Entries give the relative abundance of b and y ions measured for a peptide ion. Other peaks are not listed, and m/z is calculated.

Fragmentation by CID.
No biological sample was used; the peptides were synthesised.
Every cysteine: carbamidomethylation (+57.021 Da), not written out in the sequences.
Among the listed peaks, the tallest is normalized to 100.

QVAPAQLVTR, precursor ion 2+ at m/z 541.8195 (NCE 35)
175.119 8 y1
228.134 8 b2
276.167 16 y2
299.171 12 b3
375.235 20 y3
392.737 100 y7 2+
428.256 28 y8 2+
488.319 20 y4
616.378 8 y5
784.468 32 y7
855.505 20 y8

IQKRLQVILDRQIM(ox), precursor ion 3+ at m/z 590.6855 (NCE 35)
242.150 8 b2
279.137 3 y2
320.219 1 b5 2+
339.666 3 y5 2+
370.245 1 b3
384.248 7 b6 2+
396.208 2 y6 2+
433.782 20 b7 2+
452.750 2 y7 2+
490.324 27 b8 2+
502.284 2 y8 2+
526.346 15 b4
546.866 13 b9 2+
563.297 15 y4
566.313 3 y9 2+
604.380 6 b10 2+
639.430 4 b5
678.324 29 y5
682.430 5 b11 2+
700.906 12 y11 2+
746.460 21 b12 2+
764.953 100 y12 2+
767.489 6 b6
791.408 53 y6
803.002 72 b13 2+
828.983 19 y13 2+
866.557 7 b7
904.492 17 y7
979.641 4 b8
1003.560 6 y8

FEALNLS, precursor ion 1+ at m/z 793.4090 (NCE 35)
277.118 4 b2
333.177 2 y3
348.155 11 b3
446.261 4 y4
461.239 9 b4
517.298 9 y5
575.282 32 b5
646.341 2 y6
688.366 100 b6

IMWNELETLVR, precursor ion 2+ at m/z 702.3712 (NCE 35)
245.132 11 b2
274.187 19 y2
387.271 16 y3
430.248 4 y7 2+
431.211 10 b3
488.319 49 y4
545.254 8 b4
580.309 71 y9 2+
617.362 52 y5
645.829 24 y10 2+
674.297 33 b5
730.446 58 y6
787.381 13 b6
859.488 26 y7
916.423 14 b7
973.531 51 y8
1017.471 6 b8
1130.555 14 b9
1159.611 100 y9
1229.623 17 b10
1290.651 4 y10

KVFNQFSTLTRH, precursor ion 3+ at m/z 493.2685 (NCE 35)
156.077 9 y1
207.116 1 y3 2+
228.171 3 b2
263.658 7 y4 2+
309.174 4 b5 2+
312.178 6 y2
314.182 12 y5 2+
357.698 16 y6 2+
375.239 1 b3
382.708 4 b6 2+
413.226 58 y3
426.224 10 b7 2+
431.233 6 y7 2+
476.748 3 b8 2+
526.310 33 y4
552.283 9 y9 2+
583.814 3 b10 2+
617.341 36 b5
625.817 66 y10 2+
627.357 46 y5
661.864 72 b11 2+
675.352 100 y11 2+
714.389 43 y6
764.409 15 b6
851.441 6 b7
861.458 4 y7
952.489 9 b8

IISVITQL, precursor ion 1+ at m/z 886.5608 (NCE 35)
260.160 2 y2
314.207 2 b3
361.208 4 y3
413.276 26 b4
474.292 12 y4
526.360 46 b5
573.361 9 y5
627.408 22 b6
660.393 13 y6
755.466 100 b7
773.477 2 y7